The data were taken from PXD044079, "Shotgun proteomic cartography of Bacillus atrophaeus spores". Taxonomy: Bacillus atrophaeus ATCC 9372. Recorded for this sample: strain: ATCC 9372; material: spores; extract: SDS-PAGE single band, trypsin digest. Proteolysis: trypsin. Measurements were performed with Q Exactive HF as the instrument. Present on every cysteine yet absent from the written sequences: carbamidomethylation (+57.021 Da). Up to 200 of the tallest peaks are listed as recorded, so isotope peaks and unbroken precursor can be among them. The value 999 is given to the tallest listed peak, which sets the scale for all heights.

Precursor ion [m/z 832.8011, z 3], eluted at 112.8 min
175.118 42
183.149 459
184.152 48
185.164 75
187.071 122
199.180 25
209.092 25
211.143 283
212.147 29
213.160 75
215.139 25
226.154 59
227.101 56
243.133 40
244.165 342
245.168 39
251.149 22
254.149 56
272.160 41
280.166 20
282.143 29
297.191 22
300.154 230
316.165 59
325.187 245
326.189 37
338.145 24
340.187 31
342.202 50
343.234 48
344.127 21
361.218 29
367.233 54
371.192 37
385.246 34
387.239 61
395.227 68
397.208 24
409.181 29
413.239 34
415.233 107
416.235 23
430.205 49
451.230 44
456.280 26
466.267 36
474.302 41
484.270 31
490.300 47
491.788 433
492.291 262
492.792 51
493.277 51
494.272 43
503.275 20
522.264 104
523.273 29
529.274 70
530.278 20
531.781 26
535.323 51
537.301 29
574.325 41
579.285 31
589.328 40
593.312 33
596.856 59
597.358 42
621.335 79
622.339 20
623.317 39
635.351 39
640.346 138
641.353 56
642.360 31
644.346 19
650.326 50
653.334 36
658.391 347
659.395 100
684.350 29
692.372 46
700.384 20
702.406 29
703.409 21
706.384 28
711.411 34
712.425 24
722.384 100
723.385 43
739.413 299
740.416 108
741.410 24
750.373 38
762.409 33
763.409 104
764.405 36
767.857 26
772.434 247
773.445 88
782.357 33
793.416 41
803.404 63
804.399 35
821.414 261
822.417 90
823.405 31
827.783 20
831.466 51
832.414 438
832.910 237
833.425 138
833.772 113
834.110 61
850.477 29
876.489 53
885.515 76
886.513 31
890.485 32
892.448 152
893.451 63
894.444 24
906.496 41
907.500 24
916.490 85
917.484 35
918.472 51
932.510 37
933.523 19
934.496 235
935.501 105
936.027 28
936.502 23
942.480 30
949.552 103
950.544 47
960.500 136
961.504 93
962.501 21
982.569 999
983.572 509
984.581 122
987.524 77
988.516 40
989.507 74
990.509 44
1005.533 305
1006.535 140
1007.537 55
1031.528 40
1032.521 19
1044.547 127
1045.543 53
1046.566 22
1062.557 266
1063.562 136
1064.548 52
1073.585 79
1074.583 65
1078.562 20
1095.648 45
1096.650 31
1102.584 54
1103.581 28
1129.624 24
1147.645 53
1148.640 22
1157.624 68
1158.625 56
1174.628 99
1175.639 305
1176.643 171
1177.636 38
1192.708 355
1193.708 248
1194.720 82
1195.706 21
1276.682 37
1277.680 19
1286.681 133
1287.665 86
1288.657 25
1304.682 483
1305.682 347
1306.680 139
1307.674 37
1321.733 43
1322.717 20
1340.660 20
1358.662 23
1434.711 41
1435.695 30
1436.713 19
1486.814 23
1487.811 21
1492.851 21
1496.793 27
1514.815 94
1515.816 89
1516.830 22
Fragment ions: 183.15 PL-CO internal, 184.15 PL-CO internal M+1, 187.07 b2, 209.09 EP-H2O internal, 211.14 PL internal, 212.15 PL internal M+1, 215.14 LE-CO internal, 226.15 y2-H2O, 227.10 EP internal, 243.13 LE internal, 244.17 y2, 245.17 y2 M+1, 251.15 HI internal, 272.16 a3, 282.14 b3-H2O, 300.15 b3, 316.17 PAF internal, 325.19 PLN internal, 326.19 PLN internal M+1, 338.15 AEH internal, 340.19 LEP internal, 343.23 y3, 371.19 AGLE internal, 385.25 a4, 395.23 b4-H2O, 397.21 GLEP internal, 409.18 AAEH internal, 413.24 b4, 415.23 PAFV internal, 416.24 PAFV internal M+1, 430.21 NPAF internal, 451.23 AEHI internal, 456.28 a5, 466.27 b5-H2O, 484.27 b5, 490.30 y4, 491.79 y9²⁺, 492.29 y9²⁺ M+1, 492.79 y9²⁺ M+2, 493.28 PLNPA internal, 503.28 b10²⁺, 531.78 b11²⁺, 535.32 PLPLN internal, 537.30 b6-H2O, 596.86 y11²⁺, 597.36 y11²⁺ M+1, 640.35 PLNPAF internal, 641.35 PLNPAF internal M+1, 642.36 PLNPAF internal M+2, 658.39 y6, 659.40 y6 M+1, 684.35 b7, 692.37 b14-H2O²⁺, 772.43 y7, 793.42 a8, 803.40 b8-H2O, 821.41 b8, 822.42 b8 M+1, 885.52 y8, 886.51 y8 M+1, 906.50 a9, 907.50 a9 M+1, 916.49 b9-H2O, 934.50 b9, 935.50 b9 M+1, 936.50 b9 M+2, 982.57 y9, 983.57 y9 M+1, 984.58 y9 M+2, 987.52 b10-H2O, 1005.53 b10, 1006.54 b10 M+1, 1007.54 b10 M+2, 1044.55 b11-H2O, 1045.54 b11-H2O M+1, 1062.56 b11, 1063.56 b11 M+1, 1095.65 y10, 1096.65 y10 M+1, 1147.65 a12, 1148.64 a12 M+1, 1157.62 b12-H2O, 1158.63 b12-H2O M+1, 1175.64 b12, 1176.64 b12 M+1, 1177.64 b12 M+2, 1192.71 y11, 1193.71 y11 M+1, 1194.72 y11 M+2, 1276.68 a13, 1277.68 a13 M+1, 1286.68 b13-H2O, 1304.68 b13, 1305.68 b13 M+1, 1306.68 b13 M+2, 1307.67 b13 M+3, 1486.81 a15, 1487.81 a15 M+1, 1514.82 b15, 1515.82 b15 M+1, 1516.83 b15 M+2
Top candidate: EGIIAAEHIAGLEPLPLNPAFVPK
Confidence: secure, 98%
Modified residues: none | Elemental formula: C117H186N28O32 | Calculated monoisotopic mass: 2495.3788 Da | Intensity explained: 68% | Backbone bonds with an ion: 19 of 23 | Protein: Dihydrolipoyl dehydrogenase (BATR1942_10335, A0ABN3ZAN1) | Location: 333-356 | Residues the ladder does not order: E1-G2, A6-E7, P19-A20, P23-K24